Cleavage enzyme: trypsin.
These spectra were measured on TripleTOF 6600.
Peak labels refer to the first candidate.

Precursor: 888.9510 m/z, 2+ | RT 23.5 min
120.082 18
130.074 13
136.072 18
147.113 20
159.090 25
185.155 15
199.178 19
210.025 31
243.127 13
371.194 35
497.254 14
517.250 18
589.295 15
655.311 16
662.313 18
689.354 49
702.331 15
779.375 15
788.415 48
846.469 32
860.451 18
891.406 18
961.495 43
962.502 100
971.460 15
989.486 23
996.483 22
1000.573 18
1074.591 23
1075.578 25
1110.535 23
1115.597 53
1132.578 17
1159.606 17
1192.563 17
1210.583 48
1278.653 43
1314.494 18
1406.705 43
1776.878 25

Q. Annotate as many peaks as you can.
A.
ion	m/z
y1 +K	147.113
y6	689.354
y7 +V	788.415
y9 +IV	1000.573
y10 +D	1115.597
y11 +Y	1278.653
y12 +Q	1406.705
b4	371.194
b6 +QY	662.313
b9 +DIV	989.486
b11 +VA	1159.606
a9	961.495

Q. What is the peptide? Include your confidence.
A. AGLEQYDIVVALDDQK
Match confidence: 99%
Also possible: none

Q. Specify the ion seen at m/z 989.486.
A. Ion: b9. m/z: 989.486. Corresponds to the first 9 residues (AGLEQYDIV), charge 1+.